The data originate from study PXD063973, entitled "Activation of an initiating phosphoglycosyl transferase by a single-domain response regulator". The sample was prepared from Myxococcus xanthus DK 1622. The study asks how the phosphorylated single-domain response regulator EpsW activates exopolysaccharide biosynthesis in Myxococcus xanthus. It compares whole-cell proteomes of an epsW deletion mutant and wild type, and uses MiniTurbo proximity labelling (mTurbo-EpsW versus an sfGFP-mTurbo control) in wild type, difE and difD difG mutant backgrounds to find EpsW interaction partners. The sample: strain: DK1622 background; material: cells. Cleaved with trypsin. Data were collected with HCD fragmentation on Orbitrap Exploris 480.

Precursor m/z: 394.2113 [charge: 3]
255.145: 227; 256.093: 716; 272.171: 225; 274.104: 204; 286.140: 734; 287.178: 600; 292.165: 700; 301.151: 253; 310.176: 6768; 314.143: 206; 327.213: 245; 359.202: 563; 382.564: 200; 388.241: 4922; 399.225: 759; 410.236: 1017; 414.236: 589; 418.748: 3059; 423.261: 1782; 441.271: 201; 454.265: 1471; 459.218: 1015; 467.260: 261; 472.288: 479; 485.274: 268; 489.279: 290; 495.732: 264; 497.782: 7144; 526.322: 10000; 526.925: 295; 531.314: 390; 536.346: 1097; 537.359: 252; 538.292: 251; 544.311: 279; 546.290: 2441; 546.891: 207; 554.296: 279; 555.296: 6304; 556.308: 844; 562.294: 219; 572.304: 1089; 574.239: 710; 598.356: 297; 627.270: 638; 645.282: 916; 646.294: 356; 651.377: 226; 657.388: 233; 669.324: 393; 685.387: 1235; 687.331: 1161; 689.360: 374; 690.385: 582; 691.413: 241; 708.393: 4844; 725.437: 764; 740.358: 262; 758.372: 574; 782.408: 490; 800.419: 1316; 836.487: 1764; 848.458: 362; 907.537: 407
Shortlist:
1) ADSAKGDIIYK, very high
Modified residues: none | Molecular formula: C52H85N13O18 | Theoretical neutral mass: 1179.6136 Da | Precursor error: -1.3 ppm | Intensity explained: 58%
Ions assigned: 310.176 is y2, 423.261 is y3, 536.346 is y4, 651.377 is y5, 708.393 is y6, 836.487 is y7, 418.748 is y7++, 454.265 is y8++, 497.782 is y9++, 555.296 is y10++, 274.104 is b3, 645.282 is b7, 758.372 is b8, 292.165 is y2-H2O, 690.385 is y6-H2O, 410.236 is y7-NH3++, 546.290 is y10-H2O++, 256.093 is b3-H2O, 627.270 is b7-H2O, 314.143 is b7-H2O++, 740.358 is b8-H2O, 286.140 is internal GDI, 301.151 is internal KGD, 399.225 is internal GDII, 414.236 is internal KGDI